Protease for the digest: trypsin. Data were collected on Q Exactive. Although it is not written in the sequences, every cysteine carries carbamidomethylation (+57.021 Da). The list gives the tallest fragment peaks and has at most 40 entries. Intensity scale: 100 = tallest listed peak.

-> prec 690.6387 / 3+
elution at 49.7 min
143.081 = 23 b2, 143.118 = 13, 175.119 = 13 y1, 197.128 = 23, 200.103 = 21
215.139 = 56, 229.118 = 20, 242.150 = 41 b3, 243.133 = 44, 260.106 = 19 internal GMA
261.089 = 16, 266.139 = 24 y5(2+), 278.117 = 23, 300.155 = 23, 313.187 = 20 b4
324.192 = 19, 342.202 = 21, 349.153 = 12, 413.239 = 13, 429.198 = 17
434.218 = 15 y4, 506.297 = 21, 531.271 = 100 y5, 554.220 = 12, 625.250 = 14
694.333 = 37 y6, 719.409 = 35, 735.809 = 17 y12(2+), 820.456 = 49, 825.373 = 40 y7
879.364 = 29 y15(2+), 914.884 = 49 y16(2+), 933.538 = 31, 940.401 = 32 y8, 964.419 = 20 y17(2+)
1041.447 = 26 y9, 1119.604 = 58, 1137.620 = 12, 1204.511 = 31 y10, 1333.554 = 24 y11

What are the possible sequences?
#1 AAVAGETHEYTDMYPGMAR (firm)

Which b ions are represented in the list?
b2, b3 and b4.